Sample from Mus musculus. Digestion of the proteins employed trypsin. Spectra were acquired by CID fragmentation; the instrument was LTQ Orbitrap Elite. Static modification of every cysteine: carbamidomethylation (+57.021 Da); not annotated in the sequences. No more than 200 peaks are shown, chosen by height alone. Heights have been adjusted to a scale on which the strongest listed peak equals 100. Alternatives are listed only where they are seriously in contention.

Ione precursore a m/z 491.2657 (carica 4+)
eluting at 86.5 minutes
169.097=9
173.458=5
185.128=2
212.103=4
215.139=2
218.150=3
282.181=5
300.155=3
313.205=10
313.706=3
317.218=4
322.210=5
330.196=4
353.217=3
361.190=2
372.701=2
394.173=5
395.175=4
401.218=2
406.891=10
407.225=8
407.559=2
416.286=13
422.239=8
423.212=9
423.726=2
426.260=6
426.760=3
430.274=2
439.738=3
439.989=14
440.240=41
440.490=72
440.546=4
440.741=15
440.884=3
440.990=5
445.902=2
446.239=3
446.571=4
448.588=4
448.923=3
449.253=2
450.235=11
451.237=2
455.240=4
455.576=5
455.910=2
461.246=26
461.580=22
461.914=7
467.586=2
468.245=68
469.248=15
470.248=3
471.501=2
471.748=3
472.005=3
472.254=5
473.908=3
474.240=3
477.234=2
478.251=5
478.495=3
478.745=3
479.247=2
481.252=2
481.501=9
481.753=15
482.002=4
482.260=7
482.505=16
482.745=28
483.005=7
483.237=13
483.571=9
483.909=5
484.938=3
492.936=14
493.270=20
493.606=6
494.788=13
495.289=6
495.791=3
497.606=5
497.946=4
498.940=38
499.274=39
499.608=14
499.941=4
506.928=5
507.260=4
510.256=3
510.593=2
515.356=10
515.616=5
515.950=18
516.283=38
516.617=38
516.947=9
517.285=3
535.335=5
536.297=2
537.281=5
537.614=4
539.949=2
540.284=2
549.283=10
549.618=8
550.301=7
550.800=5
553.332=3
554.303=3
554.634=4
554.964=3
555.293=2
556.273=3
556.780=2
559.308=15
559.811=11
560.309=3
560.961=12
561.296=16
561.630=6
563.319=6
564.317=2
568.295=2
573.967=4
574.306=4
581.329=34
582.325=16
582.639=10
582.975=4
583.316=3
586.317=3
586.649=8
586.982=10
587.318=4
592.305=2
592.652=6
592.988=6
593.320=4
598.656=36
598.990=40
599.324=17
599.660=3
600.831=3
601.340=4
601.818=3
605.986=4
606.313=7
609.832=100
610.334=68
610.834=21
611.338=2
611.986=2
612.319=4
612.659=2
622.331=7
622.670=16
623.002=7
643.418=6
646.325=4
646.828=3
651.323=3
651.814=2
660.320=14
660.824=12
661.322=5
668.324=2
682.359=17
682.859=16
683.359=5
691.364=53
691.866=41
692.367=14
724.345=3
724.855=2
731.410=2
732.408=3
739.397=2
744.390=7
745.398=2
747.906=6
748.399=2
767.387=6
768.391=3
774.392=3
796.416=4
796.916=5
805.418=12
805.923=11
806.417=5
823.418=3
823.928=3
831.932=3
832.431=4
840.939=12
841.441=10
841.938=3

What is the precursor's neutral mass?
It comes to 1961.034 Da, via (m/z − 1.00728) × 4.

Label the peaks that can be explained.
169.097: b2, 185.128: int. AI, 218.150: y2, 282.181: b3, 300.155: int. IAD, 317.218: y3, 322.210: y6²⁺, 330.196: y9³⁺, 353.217: b4, 406.891: y11³⁺, 407.225: y11³⁺ M+1, 407.559: y11³⁺ M+2, 416.286: y4, 426.260: y8²⁺, 426.760: y8²⁺ M+1, 440.546: b12³⁺, 440.884: b12³⁺ M+1, 450.235: b5-H2O, 451.237: b5-H2O M+1, 461.246: y12³⁺, 461.580: y12³⁺ M+1, 461.914: y12³⁺ M+2, 468.245: b5, 469.248: b5 M+1, 470.248: b5 M+2, 483.237: b13³⁺, 483.571: b13³⁺ M+1, 483.909: b13³⁺ M+2, 494.788: y9²⁺, 495.289: y9²⁺ M+1, 495.791: y9²⁺ M+2, 498.940: y13³⁺, 499.274: y13³⁺ M+1, 499.608: y13³⁺ M+2, 499.941: y13³⁺ M+3, 515.356: y5, 537.281: y14³⁺, 537.614: y14³⁺ M+1, 549.283: b15³⁺, 549.618: b15³⁺ M+1, 550.301: y10-H2O²⁺, 550.800: y10-H2O²⁺ M+1, 553.332: a6, 556.273: b10²⁺, 556.780: b10²⁺ M+1, 559.308: y10²⁺, 559.811: y10²⁺ M+1, 560.309: y10²⁺ M+2, 560.961: y15³⁺, 561.296: y15³⁺ M+1, 561.630: y15³⁺ M+2, 563.319: b6-H2O, 564.317: b6-H2O M+1, 581.329: b6, 598.656: y16³⁺, 598.990: y16³⁺ M+1, 599.324: y16³⁺ M+2, 599.660: y16³⁺ M+3, 600.831: y11-H2O²⁺, 605.986: b17³⁺, 609.832: y11²⁺, 610.334: y11²⁺ M+1, 610.834: y11²⁺ M+2, 611.338: y11²⁺ M+3, 622.331: y17³⁺, 622.670: y17³⁺ M+1, 623.002: y17³⁺ M+2, 643.418: y6, 651.323: b12-H2O²⁺, 660.320: b12²⁺, 660.824: b12²⁺ M+1, 661.322: b12²⁺ M+2, 682.359: y12-H2O²⁺, 682.859: y12-H2O²⁺ M+1, 683.359: y12-H2O²⁺ M+2, 691.364: y12²⁺, 691.866: y12²⁺ M+1, 692.367: y12²⁺ M+2, 724.345: b13²⁺, 739.397: y13-NH3²⁺, 744.390: b7, 745.398: b7 M+1, 747.906: y13²⁺, 796.416: y14-H2O²⁺, 796.916: y14-H2O²⁺ M+1, 805.418: y14²⁺, 805.923: y14²⁺ M+1, 823.418: b15²⁺, 831.932: y15-H2O²⁺, 832.431: y15-NH3²⁺, 840.939: y15²⁺, 841.441: y15²⁺ M+1, 841.938: y15²⁺ M+2

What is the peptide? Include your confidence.
PAIADIYTEHAHQVVVAK
How sure: high, 99%